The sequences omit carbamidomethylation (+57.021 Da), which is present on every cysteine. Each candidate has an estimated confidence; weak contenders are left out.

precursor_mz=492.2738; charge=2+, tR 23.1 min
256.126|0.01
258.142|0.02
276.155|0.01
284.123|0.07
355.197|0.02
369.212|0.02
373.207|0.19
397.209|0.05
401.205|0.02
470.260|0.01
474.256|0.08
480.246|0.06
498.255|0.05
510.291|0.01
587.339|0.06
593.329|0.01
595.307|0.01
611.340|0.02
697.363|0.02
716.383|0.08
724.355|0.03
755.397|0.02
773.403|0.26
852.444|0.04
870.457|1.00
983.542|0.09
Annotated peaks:
y2	276.155
y3	373.207
y4	474.256
y5	587.339
y6	716.383
y7	773.403
y8	870.457
b4	397.209
b5	510.291
b6	611.340
y2-H2O	258.142
y3-H2O	355.197
y7-H2O	755.397
y8-H2O	852.444
b6-H2O	593.329
a4	369.212
precursor	983.542
int PGE	284.123
int GEIT	401.205
int PGEIT	498.255
int PGEITP	595.307
Rank 1: IPGEITPEK [0.99]
Mods: none; Elemental formula: C44H74N10O15; Theoretical neutral mass: 982.5335 Da; Precursor mass error: -0.5 ppm; Explained intensity: 94%; Bond coverage: 7 of 8; From protein: GMP synthase [glutamine-hydrolyzing] (guaA, B8GVI7); Protein positions: 407-415; Protein's organism: Caulobacter vibrioides; Precursor neutral mass: 982.533 Da

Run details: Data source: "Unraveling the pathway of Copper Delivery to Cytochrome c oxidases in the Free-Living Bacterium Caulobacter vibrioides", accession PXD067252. This one is from Caulobacter vibrioides NA1000. Cleavage enzyme: trypsin. Instrument: timsTOF Pro.